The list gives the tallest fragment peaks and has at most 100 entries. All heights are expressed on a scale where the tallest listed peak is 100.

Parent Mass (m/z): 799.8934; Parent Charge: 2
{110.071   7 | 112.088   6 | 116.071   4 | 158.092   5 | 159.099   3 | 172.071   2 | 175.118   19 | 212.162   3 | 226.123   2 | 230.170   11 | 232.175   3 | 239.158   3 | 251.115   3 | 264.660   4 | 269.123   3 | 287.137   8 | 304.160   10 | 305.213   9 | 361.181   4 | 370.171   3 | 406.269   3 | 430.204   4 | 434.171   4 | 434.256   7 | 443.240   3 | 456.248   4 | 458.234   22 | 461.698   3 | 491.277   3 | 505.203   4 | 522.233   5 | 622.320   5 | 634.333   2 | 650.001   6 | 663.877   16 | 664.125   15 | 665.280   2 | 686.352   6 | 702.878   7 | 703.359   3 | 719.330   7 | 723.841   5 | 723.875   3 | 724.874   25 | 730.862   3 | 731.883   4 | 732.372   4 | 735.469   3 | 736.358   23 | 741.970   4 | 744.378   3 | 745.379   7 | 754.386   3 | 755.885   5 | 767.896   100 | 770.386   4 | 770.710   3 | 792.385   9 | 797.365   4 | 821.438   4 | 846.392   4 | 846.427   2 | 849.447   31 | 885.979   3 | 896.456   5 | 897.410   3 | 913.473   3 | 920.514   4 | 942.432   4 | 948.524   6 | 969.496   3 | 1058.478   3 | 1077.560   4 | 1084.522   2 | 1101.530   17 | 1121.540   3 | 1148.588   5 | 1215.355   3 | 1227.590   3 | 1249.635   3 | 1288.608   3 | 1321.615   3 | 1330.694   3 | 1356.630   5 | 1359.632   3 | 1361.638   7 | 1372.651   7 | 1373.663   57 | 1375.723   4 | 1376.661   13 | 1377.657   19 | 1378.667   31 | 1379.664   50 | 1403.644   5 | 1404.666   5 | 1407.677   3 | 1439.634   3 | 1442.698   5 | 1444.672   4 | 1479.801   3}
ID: [+304.2071]-EGMNIVEAM[+15.9949]ER, high, 99%
Modifications: a TMTpro tag on the N-terminus and oxidation on M9; Chemical formula: C59[13C]7H112N16[15N]2O23S2; Calculated monoisotopic mass: 1597.7765 Da; Intensity explained: 39%; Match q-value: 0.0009; From protein: Peptidyl-prolyl cis-trans isomerase A (PPIA, P62937); Position in protein: 134-144; Organism: Homo sapiens; Precursor neutral mass: 1597.772 Da; Order not shown by the fragments: none
Assigned peaks: 112.088 (imm R-NH3); 158.092 (y_1-NH3); 175.118 (y_1); 287.137 (y_2-NH3); 304.160 (y_2); 305.213 (intact tag); 434.171 (y_3-NH3); 434.256 (b_1); 458.234 (y_4-CH4SO); 491.277 (b_2); 505.203 (y_4-NH3); 522.233 (y_4); 622.320 (b_3); 719.330 (b_4-NH3); 736.358 (b_4); 767.896 (parent-CH4SO 2+); 846.392 (y_7-NH3); 849.447 (b_5); 913.473 (y_8-CH4SO); 920.514 (a_6); 948.524 (b_6); 1077.560 (b_7); 1101.530 (y_10-CH4SO); 1148.588 (b_8)

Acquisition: organism=Homo sapiens. Recorded for this sample: run type: fraction series; material: spinal cord tissue; extract: high-pH reversed-phase peptide fraction; fraction: 43. Proteins were digested with trypsin. Recorded with HCD fragmentation (instrument: Orbitrap Astral).